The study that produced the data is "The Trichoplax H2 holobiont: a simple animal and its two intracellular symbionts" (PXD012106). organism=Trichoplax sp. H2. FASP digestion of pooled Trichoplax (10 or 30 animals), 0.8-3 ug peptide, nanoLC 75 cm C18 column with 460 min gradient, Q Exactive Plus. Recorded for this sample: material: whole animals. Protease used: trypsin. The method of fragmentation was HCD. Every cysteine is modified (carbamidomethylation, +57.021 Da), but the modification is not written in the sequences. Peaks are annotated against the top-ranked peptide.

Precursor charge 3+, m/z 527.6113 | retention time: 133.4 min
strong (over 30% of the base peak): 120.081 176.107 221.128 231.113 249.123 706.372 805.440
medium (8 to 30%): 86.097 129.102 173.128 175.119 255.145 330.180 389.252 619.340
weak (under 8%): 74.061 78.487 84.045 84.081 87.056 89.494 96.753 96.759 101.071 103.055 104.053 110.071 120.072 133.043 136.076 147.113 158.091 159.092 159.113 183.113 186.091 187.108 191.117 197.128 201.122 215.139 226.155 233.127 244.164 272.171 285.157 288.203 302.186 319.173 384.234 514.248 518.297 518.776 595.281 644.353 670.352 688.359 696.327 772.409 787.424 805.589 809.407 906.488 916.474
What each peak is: 74.061 -> immonium T; 84.045 -> immonium E-H2O; 86.097 -> immonium L/I; 101.071 -> immonium Q; 120.081 -> b2-NH3(2+); 136.076 -> immonium Y; 158.091 -> y1-NH3; 175.119 -> y1; 319.173 -> y3; 384.234 -> b3; 595.281 -> y5; 644.353 -> b5; 696.327 -> y6; 772.409 -> b6; 809.407 -> y7
First choice: RVQPYQLTFEGSR
Match confidence: fairly confident, 95%
PTMs: none
Calculated mass: 1579.8107 Da
Precursor mass error: +0.9 ppm
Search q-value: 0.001
Source protein: MAM domain-containing protein (TRIADDRAFT_64188, B3S5U0)
Neutral mass: 1579.812 Da
Stretches of unproven order: R1-Q3, P4-Y5, F9-E10, G11-S12